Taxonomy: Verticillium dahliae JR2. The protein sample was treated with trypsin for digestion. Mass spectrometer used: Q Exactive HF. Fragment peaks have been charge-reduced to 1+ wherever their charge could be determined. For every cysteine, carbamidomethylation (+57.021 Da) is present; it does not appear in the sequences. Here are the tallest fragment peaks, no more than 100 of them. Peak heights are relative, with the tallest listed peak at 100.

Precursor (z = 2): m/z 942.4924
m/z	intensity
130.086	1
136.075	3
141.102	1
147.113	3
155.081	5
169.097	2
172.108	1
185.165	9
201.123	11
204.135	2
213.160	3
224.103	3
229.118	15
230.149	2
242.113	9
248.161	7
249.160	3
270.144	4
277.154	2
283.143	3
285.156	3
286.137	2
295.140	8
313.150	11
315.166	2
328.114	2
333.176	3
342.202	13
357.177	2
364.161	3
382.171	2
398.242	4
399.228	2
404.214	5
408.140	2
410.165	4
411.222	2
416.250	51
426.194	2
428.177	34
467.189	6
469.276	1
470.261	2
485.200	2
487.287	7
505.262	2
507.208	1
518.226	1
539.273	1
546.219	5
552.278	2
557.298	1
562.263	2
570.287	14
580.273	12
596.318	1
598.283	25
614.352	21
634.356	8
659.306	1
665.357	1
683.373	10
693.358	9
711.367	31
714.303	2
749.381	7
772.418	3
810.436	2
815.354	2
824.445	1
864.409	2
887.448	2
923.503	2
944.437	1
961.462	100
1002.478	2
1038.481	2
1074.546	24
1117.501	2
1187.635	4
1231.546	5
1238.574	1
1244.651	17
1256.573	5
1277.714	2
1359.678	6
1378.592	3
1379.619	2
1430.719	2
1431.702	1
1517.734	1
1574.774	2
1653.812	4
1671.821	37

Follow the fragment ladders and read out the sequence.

The precursor at m/z 942.4924 with charge 2+ has a neutral mass of 1882.970 Da.

Take water plus a proton (19.018) as the start and read the y series from the C-terminus:
y1 147.113: +128.095 = K
y2 248.161: +101.048 = T
y4 416.250: +168.089 = tentatively A + P, order unknown
y5 487.287: +71.037 = A
y6 634.356: +147.069 = F
y7 749.381: +115.025 = D
y8 864.409: +115.028 = D
y9 961.462: +97.053 = P
y10 1074.546: +113.084 = L/I
y11 1187.635: +113.089 = L/I
y12 1244.651: +57.016 = G
y13 1359.678: +115.027 = D
y14 1430.719: +71.041 = A
y15 1517.734: +87.015 = S
y16 1574.774: +57.040 = G
y17 1671.821: +97.047 = P
From the last y ion up to MH+: 212.16 = tentatively L/I + V, order unknown

b series, read from the N-terminus, beginning at a proton (1.007):
b2 213.160: +212.153 = tentatively L/I + V, order unknown
b ion 810.436: +597.276 = residues left unassigned

The steps fix <212.153>PGSADGLLPDDFA<168.089>TK, where a mass stands for residues that they leave open. Each L may be isoleucine.

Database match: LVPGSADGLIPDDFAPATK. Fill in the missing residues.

212.153: LV, 212.152 by calculation
168.089: PA, 168.090 by calculation
The whole peptide comes to 1882.968 Da, against 1882.970 measured.

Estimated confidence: 99%
Fragment annotation: [(147.113, "y1"), (248.161, "y2"), (416.250, "y4"), (487.287, "y5"), (634.356, "y6"), (749.381, "y7"), (864.409, "y8"), (961.462, "y9"), (1074.546, "y10"), (1187.635, "y11"), (1244.651, "y12"), (1359.678, "y13"), (1430.719, "y14"), (1517.734, "y15"), (1574.774, "y16"), (1671.821, "y17"), (213.160, "b2"), (810.436, "b9"), (130.086, "y1-NH3"), (230.149, "y2-H2O"), (398.242, "y4-H2O"), (399.228, "y4-NH3"), (469.276, "y5-H2O"), (470.261, "y5-NH3"), (944.437, "y9-NH3"), (1653.812, "y17-H2O"), (185.165, "a2"), (141.102, "int(AP-CO)"), (155.081, "int(PG)"), (169.097, "int(AP)"), (224.103, "int(PGS-H2O)"), (242.113, "int(PGS)"), (270.144, "int(PAT)"), (313.150, "int(PGSA)"), (328.114, "int(PDD)"), (357.177, "int(ADGL)"), (428.177, "int(PGSAD)"), (485.200, "int(PGSADG)"), (546.219, "int(PDDFA)")]